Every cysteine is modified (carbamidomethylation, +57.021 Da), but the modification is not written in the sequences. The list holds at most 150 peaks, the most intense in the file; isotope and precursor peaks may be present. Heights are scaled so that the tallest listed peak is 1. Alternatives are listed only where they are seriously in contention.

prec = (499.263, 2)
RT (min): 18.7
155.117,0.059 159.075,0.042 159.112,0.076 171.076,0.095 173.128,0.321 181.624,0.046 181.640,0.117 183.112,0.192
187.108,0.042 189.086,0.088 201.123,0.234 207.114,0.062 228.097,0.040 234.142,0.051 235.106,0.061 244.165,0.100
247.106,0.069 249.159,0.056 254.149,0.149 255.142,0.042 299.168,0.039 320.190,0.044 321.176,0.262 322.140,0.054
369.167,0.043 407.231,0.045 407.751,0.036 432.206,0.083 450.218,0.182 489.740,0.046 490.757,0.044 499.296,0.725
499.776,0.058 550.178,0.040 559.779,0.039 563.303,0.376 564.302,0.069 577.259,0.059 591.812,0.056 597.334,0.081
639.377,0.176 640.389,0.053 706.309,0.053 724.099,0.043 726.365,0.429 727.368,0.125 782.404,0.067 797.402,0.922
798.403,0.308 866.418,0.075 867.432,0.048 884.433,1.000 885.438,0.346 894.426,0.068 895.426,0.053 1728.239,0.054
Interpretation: LSAYLESSK
Est. probability: 0.99
Next best: none found
Mods: none
Chemical formula: C44H72N10O16
Monoisotopic mass: 996.5128 Da
Observed mass: 996.511 Da
Stretches of unproven order: S8-K9
Annotated peaks:
m/z 884.433: y(8)
m/z 797.402: y(7)
m/z 726.365: y(6)
m/z 563.303: y(5)
m/z 885.438: y(8)+i
m/z 173.128: a(2)
m/z 798.403: y(7)+i
m/z 321.176: y(3)
m/z 201.123: b(2)
m/z 183.112: b(2)-H2O
m/z 450.218: y(4)
m/z 254.149: b(3)-H2O
m/z 727.368: y(6)+i
m/z 244.165: a(3)
m/z 432.206: y(4)-H2O
m/z 866.418: y(8)-H2O
m/z 564.302: y(5)+i
m/z 207.114: internal-AY-CO
m/z 235.106: internal-AY
m/z 322.140: internal-SAY
m/z 234.142: y(2)
m/z 159.075: internal-SA

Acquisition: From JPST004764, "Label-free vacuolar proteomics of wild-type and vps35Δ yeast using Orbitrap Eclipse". organism=Saccharomyces cerevisiae. Sample conditions: strain: BY4741; material: isolated vacuoles; genotype: wild type; time: stationary phase. Proteins were digested with trypsin. Instrument and fragmentation method: Orbitrap Eclipse, HCD.